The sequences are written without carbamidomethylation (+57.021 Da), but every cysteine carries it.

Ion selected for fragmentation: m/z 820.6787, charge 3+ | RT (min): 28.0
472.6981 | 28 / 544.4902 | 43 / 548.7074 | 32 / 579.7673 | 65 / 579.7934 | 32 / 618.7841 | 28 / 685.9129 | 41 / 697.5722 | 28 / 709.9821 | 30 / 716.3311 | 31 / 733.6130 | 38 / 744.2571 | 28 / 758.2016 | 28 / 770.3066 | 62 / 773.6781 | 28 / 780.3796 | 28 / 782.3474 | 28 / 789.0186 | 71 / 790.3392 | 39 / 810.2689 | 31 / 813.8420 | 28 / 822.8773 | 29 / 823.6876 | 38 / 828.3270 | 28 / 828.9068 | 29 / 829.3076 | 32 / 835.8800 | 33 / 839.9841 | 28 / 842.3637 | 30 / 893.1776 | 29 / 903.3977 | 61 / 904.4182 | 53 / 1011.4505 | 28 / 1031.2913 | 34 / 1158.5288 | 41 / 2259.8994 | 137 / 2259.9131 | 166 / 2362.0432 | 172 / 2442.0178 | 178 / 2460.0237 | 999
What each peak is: 903.3977 [y8], 1158.5288 [y11], 579.7673 [y11(2+)], 1011.4505 [y18(2+)], 770.3066 [b14-H2O(2+)], 835.8800 [b16-H3PO4(2+)], 2460.0237 [prec]
Best candidate: S(ph)ISADSFDQRDPGTPNDDSDIK
Estimated confidence: 30%
Not ruled out: SIS(ph)ADSFDQRDPGTPNDDSDIK (20%); SISADS(ph)FDQRDPGTPNDDSDIK (10%)

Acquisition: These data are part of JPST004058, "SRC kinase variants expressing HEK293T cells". The origin of the sample is Homo sapiens. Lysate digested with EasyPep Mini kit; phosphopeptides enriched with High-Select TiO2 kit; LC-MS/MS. Sample details: strain: HEK293T; material: cell lysate; extract: TiO2 phosphopeptide enrichment. Digest: trypsin.